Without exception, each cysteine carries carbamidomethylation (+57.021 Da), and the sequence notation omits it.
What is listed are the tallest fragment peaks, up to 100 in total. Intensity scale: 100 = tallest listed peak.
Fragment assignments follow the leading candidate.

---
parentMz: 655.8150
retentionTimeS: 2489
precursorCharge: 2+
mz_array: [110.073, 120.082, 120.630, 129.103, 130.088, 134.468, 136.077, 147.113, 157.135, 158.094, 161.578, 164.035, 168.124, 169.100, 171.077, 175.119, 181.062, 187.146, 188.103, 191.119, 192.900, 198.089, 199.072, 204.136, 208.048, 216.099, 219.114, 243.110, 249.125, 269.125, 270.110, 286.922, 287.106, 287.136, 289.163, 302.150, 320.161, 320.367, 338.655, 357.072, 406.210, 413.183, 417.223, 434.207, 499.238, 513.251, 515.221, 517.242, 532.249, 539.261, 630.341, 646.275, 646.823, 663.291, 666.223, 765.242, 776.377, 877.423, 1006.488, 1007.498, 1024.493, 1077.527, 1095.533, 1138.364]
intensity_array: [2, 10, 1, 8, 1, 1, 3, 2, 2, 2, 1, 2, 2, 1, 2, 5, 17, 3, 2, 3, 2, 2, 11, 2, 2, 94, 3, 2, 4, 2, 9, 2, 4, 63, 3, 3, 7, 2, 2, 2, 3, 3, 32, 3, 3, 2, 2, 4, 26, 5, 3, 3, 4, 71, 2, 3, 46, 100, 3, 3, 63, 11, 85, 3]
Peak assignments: 120.08: imm(F) | 158.09: y1-NH3 | 175.12: y1 | 188.10: a2 | 191.12: internal-AF-CO | 198.09: b2-H2O | 199.07: b2-NH3 | 216.10: b2 | 219.11: internal-AF | 243.11: internal-QN | 249.13: internal-FT | 269.13: b3-H2O | 270.11: b3-NH3 | 287.14: b3 | 289.16: y2 | 302.15: internal-AFT-H2O | 320.16: internal-AFT | 406.21: a4 | 417.22: y3 | 434.21: b4 | 515.22: y4-NH3 | 517.24: b5-H2O | 532.25: y4 | 539.26: y9-H2O^2 | 663.29: y5 | 776.38: y6 | 877.42: y7 | 1006.49: y8-H2O | 1007.50: y8-H2O 13C | 1024.49: y8 | 1077.53: y9-H2O | 1095.53: y9
First choice: SQAFTIMDQNR, 99%
Formula: C54H87N17O19S; Calculated monoisotopic mass: 1309.6085 Da; Mass error: +5.3 ppm; Backbone bonds with an ion: 9 of 10; Protein match: Myosin regulatory light chain 10 (MYL10, Q9BUA6); Residues: 90-100; Protein's organism: Homo sapiens; Observed mass: 1309.615 Da

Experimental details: Organism(s): Homo sapiens. Fragmentation by HCD.